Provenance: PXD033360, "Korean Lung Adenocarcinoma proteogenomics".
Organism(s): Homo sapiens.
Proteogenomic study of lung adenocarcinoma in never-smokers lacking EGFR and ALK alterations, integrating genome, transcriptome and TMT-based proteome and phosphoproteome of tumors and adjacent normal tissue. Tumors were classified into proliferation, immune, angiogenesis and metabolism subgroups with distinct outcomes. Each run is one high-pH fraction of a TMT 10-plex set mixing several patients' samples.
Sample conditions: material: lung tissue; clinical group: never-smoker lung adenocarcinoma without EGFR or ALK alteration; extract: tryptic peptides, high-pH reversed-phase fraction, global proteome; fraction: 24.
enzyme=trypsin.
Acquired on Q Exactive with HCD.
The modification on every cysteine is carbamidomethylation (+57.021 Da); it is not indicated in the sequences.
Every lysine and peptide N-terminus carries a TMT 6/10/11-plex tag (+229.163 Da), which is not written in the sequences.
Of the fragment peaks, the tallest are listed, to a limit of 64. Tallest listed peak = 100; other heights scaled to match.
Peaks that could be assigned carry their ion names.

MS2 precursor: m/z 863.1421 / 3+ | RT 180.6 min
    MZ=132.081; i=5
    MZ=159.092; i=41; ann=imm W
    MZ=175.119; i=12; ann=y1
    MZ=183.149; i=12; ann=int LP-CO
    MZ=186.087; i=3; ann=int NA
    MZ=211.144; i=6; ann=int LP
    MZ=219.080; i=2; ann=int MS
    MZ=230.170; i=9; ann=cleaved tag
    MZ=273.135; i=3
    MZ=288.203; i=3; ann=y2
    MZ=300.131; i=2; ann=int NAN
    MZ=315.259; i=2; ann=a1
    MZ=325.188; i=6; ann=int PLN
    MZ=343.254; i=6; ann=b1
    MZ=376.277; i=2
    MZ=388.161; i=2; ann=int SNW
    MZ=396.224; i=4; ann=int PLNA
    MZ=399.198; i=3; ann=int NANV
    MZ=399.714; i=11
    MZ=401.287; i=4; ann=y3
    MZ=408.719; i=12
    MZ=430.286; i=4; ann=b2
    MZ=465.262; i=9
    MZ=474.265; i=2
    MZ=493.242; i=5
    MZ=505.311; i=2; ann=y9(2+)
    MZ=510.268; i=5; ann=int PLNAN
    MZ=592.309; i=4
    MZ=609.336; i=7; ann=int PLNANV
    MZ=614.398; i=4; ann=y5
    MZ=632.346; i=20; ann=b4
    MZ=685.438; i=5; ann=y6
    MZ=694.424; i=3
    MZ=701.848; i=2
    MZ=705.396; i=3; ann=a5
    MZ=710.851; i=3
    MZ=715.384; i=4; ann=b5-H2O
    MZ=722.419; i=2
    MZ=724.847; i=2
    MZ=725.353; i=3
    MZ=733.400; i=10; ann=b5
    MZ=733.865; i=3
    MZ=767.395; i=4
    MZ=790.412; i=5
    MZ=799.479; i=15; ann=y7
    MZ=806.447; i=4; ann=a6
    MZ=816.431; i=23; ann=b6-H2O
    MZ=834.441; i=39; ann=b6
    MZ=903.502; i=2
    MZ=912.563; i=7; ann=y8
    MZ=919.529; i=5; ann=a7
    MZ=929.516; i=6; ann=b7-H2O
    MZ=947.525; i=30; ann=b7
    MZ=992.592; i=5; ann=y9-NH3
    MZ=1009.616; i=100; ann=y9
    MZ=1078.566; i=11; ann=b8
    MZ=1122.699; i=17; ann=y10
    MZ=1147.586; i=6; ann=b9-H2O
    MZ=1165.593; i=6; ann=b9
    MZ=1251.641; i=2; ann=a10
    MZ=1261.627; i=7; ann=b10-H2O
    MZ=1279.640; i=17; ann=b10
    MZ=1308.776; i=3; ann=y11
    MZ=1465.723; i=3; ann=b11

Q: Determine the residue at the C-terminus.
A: It is arginine (R).

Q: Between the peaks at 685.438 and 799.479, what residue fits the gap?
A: Spacing 114.041 -> asparagine (N), residue mass 114.043.

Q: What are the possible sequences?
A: LSSDTTLMSNWLPLNANVLLR
Posterior probability: 99%